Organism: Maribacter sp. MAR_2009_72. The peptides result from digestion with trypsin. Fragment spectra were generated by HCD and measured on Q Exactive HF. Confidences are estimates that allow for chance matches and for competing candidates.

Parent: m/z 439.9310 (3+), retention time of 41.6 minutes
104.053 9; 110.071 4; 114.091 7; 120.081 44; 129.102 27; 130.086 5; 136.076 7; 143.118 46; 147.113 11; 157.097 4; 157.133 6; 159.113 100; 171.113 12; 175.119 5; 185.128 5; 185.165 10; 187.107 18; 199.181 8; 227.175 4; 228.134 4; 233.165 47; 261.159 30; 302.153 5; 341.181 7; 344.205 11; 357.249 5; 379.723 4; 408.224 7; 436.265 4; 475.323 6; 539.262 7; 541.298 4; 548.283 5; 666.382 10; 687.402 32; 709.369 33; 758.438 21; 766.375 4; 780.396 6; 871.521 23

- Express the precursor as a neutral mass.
  Neutral mass = 3 × (m/z − 1.00728) = 1316.771 Da.

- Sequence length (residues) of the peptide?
  Length: 12 residues.

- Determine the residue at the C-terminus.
  Lysine (K).

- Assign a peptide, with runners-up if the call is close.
  SVFIIAPDKTVK
Certainty: 99%
Other candidates: none

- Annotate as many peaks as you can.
  147.113: y1
475.323: y4
687.402: y6
344.205: y6^2+
758.438: y7
379.723: y7^2+
871.521: y8
436.265: y8^2+
187.107: b2
129.102: y1-H2O
130.086: y1-NH3
159.113: a2
157.133: IA-CO internal
185.128: IA internal
199.181: II-CO internal
227.175: II internal
233.165: FI-CO internal
261.159: FI internal
341.181: PDK internal
541.298: PDKTV internal
120.081: imm(F)
Looks chimeric with: AVGLMFNK, 2+, precursor 440.24. Ions: b2 171.113, b3 228.134, y3 408.224, y4 539.262, y6 709.369